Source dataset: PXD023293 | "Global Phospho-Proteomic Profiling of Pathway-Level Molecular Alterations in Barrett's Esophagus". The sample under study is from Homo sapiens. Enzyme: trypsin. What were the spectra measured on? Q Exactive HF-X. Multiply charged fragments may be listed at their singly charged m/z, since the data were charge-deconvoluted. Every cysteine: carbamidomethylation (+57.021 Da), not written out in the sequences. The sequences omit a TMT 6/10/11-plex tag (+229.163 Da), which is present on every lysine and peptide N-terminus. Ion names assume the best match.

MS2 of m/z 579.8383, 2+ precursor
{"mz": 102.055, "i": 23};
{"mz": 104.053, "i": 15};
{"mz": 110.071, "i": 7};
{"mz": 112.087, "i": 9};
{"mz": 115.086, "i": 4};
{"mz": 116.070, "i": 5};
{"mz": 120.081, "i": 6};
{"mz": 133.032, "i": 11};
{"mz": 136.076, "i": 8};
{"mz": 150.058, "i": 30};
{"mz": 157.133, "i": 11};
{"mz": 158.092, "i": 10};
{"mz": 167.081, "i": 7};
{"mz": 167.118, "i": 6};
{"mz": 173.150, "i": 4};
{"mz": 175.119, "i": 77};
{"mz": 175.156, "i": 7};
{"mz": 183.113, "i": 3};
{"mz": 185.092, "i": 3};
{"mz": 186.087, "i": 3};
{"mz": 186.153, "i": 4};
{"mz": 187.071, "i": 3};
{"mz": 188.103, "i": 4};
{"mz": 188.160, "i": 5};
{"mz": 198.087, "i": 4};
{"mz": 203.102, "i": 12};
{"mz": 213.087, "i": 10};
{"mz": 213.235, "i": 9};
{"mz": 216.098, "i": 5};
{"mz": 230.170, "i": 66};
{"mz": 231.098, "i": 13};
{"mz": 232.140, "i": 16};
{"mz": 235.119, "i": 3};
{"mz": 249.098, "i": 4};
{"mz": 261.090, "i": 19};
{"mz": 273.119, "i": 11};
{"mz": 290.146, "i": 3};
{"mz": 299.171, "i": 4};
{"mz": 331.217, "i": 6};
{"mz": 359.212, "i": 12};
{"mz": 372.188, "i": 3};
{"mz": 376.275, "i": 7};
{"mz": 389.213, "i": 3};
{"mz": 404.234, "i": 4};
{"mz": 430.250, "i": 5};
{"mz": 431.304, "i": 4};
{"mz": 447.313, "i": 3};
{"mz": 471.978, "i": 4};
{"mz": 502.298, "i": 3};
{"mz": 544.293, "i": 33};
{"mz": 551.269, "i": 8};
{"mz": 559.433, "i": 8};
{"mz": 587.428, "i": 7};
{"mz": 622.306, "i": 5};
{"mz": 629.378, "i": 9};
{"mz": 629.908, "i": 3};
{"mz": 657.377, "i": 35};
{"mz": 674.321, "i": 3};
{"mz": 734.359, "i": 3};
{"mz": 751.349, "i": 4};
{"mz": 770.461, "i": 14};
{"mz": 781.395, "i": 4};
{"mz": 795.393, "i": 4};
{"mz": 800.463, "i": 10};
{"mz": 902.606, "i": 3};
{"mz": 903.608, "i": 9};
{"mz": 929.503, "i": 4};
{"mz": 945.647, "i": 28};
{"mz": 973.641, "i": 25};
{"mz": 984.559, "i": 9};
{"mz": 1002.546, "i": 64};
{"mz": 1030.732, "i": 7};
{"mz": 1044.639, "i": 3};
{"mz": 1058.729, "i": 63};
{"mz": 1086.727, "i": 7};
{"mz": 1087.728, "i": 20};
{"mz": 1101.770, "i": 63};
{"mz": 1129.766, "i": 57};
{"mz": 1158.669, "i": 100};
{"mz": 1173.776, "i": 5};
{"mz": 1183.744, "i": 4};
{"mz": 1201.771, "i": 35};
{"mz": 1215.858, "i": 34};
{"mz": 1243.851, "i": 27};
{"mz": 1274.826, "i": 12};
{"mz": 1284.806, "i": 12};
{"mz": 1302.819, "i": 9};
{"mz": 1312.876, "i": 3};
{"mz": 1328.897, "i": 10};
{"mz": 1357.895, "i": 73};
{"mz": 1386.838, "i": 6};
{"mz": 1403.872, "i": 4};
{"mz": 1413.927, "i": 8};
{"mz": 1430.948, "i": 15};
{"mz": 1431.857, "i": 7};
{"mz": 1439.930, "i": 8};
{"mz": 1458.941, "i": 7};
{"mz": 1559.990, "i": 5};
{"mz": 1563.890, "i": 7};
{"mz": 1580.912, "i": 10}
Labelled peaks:
1158.669 parent
175.119 y1
230.170 whole tag
657.377 b4
544.293 b3
102.055 E immonium
770.461 b5
359.212 b1
273.119 y2-NH3
800.463 y7
158.092 y1-NH3
629.378 a4
112.087 R-NH3 immonium
984.559 b7
331.217 a1
430.250 b2
290.146 y2
389.213 y3
502.298 y4
372.188 y3-NH3
Peptide candidates:
#1 EANIIVDR - 99%
PTMs: only the fixed ones
Theoretical neutral mass: 1157.6607 Da
Matched intensity: 31%